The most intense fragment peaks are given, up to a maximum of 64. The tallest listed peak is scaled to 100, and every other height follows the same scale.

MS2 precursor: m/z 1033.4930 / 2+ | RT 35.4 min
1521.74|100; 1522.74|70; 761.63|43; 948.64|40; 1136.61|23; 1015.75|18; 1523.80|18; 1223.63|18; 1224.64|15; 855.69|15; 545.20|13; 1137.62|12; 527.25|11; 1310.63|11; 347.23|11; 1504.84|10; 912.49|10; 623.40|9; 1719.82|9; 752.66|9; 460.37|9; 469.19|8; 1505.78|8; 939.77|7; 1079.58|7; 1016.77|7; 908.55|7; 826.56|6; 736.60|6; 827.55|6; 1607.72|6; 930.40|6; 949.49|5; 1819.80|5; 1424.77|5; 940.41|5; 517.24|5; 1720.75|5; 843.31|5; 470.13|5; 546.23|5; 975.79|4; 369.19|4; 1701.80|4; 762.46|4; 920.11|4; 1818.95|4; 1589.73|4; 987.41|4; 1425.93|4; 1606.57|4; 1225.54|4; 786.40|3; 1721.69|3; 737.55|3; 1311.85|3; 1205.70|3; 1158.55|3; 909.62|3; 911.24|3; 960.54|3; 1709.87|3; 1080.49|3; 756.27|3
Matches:
- VAGEGMPNSSGGNGDLYIVTK (near certain, 99%)
Mods: none | Share of listed intensity explained: 79% | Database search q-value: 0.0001 | Organism: Trypanosoma brucei
Explained peaks: 347.23 [y3], 460.37 [y4], 623.40 [y5], 736.60 [y6], 908.55 [y8], 1079.58 [y10], 1136.61 [y11], 1223.63 [y12], 1310.63 [y13], 1424.77 [y14], 1521.74 [y15], 761.63 [y15++], 1709.87 [y17], 855.69 [y17++], 920.11 [y18++], 948.64 [y19++], 545.20 [b6], 756.27 [b8], 843.31 [b9], 930.40 [b10], 987.41 [b11], 1158.55 [b13], 1606.57 [b17], 1719.82 [b18], 1818.95 [b19], 1205.70 [y12-H2O], 752.66 [y15-H2O++], 527.25 [b6-H2O], 912.49 [b10-H2O], 1589.73 [b17-NH3], 1701.80 [b18-H2O], 517.24 [a6], 546.23 [b6 13C], 737.55 [y6 13C], 909.62 [y8 13C], 1080.49 [y10 13C], 1137.62 [y11 13C], 1224.64 [y12 13C], 1425.93 [y14 13C], 1522.74 [y15 13C], 1720.75 [b18 13C], 1819.80 [b19 13C]

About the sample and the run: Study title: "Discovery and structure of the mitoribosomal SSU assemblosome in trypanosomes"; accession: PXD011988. Sample from Trypanosoma brucei brucei TREU927. The sample: strain: TREU927; material: affinity-purified mitoribosomal small subunit assembly intermediate. Peptides were produced with trypsin as the protease. Instrument = LTQ Orbitrap Elite. Fragment tolerance: 0.5 m/z.